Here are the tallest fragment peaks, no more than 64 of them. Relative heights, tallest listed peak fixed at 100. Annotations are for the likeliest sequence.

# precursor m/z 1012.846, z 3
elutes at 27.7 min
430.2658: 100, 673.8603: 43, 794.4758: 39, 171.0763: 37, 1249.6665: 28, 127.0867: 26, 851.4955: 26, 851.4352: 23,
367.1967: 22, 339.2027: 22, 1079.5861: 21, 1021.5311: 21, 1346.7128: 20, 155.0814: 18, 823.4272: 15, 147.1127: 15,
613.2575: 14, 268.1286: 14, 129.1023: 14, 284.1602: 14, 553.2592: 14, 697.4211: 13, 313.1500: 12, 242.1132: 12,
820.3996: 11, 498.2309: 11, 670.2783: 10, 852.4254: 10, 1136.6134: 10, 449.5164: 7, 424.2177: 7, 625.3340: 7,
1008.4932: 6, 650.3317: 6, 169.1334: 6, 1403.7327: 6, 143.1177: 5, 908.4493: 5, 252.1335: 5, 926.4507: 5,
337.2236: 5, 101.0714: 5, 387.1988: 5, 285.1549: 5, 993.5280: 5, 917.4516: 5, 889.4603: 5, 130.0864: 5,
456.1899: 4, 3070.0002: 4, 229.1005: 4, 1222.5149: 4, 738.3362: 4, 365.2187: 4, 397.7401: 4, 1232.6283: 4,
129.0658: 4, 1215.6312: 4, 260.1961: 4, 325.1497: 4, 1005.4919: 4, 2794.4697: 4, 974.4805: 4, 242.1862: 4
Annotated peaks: 147.1127 y1 +K, 260.1961 y2 +L, 430.2658 y4 +P[+15.9949]G, 697.4211 y7 +PGL, 794.4758 y8 +P, 397.7401 y8^2, 851.4955 y9 +G, 1079.5861 y11 +PM, 1136.6134 y12 +G, 1249.6665 y13 +P[+15.9949], 625.3340 y13^2, 1346.7128 y14 +P, 673.8603 y14^2, 1403.7327 y15 +G, 852.4254 y18^2 +GQD, 1008.4932 y22^2, 284.1602 b3 +GIP[+15.9949], 908.4493 b10, 1021.5311 b11 +L, 129.1023 y1-H2O, 130.0864 y1-NH3, 242.1862 y2-H2O, 1232.6283 y13-NH3, 143.1177 a2, 127.0867 int GP-CO, 129.0658 int GA, 155.0814 int GP, 171.0763 int P[+15.9949]G, 229.1005 int PM, 242.1132 int P[+15.9949]GA, 252.1335 int GPP, 268.1286 int P[+15.9949]GP, 313.1500 int P[+15.9949]GAA, 325.1497 int GPP[+15.9949]G, 365.2187 int PPGL, 367.1967 int P[+15.9949]GPV, 424.2177 int P[+15.9949]GPVG, 456.1899 int P[+15.9949]GPMG, 498.2309 int P[+15.9949]GAAGQ, 553.2592 int P[+15.9949]GPVGE, 101.0714 imm(Q)
Best candidate: GIP[+15.9949]GPVGEQGLP[+15.9949]GAAGQDGPP[+15.9949]GPMGPPGLP[+15.9949]GLK [70%]
Precursor neutral mass: 3035.516 Da

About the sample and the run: Source organism: Homo sapiens. Sample conditions: material: Dupuytren's cord explant tissue; clinical group: Dupuytren's disease. Proteolysis: trypsin. The instrument was Q Exactive.